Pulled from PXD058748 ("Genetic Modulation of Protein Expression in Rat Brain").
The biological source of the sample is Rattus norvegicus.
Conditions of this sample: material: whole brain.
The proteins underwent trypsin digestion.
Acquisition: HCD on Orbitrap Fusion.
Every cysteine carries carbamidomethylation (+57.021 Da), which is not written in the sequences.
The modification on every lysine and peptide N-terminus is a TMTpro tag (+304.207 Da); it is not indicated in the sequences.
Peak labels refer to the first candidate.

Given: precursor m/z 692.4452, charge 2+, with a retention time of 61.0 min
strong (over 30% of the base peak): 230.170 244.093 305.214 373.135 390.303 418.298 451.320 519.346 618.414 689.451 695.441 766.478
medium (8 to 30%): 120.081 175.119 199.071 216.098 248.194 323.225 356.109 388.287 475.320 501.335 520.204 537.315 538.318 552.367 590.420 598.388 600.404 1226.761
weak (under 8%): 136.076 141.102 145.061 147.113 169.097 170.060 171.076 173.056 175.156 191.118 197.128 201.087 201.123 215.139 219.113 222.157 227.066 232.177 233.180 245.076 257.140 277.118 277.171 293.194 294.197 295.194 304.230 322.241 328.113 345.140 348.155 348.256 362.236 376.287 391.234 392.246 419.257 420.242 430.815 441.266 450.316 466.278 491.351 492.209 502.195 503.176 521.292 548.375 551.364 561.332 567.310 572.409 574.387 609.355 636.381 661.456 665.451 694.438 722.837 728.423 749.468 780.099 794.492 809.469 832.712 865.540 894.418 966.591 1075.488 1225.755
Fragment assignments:
120.081,F immonium
141.102,AP-CO internal
169.097,AP internal
201.123,TV internal
305.214,tag ion
390.303,a1
418.298,b1
451.320,y1
491.351,a2
501.335,b2-H2O
519.346,b2
590.420,a3
598.388,y2
600.404,b3-H2O
618.414,b3
661.456,a4
689.451,b4
695.441,y3
766.478,y4
865.540,y5
966.591,y6
Shortlist:
1. LTVAPFK: firm
Mods: only the fixed ones | Formula: C54[13C]14H112N10[15N]4O15 | Calculated mass: 1382.8783 Da | Share of listed intensity explained: 55% | Bonds covered: 6 of 6 | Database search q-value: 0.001 | Protein match: Solute carrier family 25 member 3 (Tmpo, A0A8I6AFR4) | Organism: Rattus norvegicus | Neutral mass: 1382.876 Da